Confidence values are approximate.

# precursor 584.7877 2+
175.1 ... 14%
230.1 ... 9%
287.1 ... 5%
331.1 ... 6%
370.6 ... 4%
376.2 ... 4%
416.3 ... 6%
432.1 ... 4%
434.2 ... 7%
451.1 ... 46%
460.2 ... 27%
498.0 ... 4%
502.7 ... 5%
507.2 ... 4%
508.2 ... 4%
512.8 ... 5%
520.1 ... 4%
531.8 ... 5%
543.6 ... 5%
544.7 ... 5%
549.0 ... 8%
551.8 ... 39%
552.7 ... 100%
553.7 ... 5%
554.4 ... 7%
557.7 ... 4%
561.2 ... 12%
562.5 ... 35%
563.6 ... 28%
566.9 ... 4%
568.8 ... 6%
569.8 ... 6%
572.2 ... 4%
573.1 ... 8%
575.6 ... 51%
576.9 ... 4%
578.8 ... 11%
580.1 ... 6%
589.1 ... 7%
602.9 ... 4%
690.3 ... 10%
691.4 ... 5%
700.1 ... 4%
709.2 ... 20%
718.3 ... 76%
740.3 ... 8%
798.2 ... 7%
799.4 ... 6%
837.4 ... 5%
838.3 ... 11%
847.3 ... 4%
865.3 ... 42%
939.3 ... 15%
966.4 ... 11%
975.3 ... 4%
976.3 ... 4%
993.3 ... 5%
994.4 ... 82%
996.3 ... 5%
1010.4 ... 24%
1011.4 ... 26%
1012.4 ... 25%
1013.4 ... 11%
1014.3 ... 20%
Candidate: [TMT6plex]-TEEEFER
Reliability: 0.99
Modified residues: a TMT 6/10/11-plex tag on the N-terminus; Calculated mass: 1167.5611 Da; Mass error: -0.2 ppm; Explained intensity: 45%; Backbone bonds with an ion: 5 of 6; Observed mass: 1167.561 Da; Stretches of unproven order: none
Fragment ions: 994.4 = b(6) | 718.3 = b(4) | 575.6 = parent-H2O++ | 451.1 = y(3) | 865.3 = b(5) | 460.2 = b(2) | 709.2 = y(5) | 175.1 = y(1) | 561.2 = a(3) | 838.3 = y(6) | 966.4 = a(6) | 690.3 = a(4) | 434.2 = y(3)-NH3 | 331.1 = b(1) | 287.1 = y(2)-NH3 | 837.4 = a(5) | 976.3 = b(6)-H2O | 847.3 = b(5)-H2O

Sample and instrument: Biological source: Sus scrofa domesticus. Experimental condition: material: lung tissue; tmt mix: control and hydrogen sulfide inhalation lung samples; fraction: fraction 4. The proteins underwent trypsin digestion. Data were collected with CID fragmentation on Orbitrap Fusion Lumos. MS2 resolution: low (0.5 m/z tolerance).